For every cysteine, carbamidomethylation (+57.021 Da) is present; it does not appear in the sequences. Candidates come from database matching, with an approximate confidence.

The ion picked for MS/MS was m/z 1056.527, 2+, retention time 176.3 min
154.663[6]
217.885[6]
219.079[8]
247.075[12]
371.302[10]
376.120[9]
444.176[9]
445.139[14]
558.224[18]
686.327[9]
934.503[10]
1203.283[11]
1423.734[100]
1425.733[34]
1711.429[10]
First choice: DMESLLPLMNMVIYSIDK
Certainty: tentative, 60%
Runners-up: none found
Neutral mass: 2111.039 Da
Fragment matches:
  219.079 a2
  247.075 b2
  376.120 b3
  445.139 b4-H2O
  558.224 b5-H2O
  1423.734 y12

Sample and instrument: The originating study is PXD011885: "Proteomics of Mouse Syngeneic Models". Organism of origin: Mus musculus. Experimental condition: strain: LLCsr; tumor type: lung cancer; extract: membrane-enriched fraction. The peptides come from proteins digested with trypsin. Instrument: Q Exactive, HCD.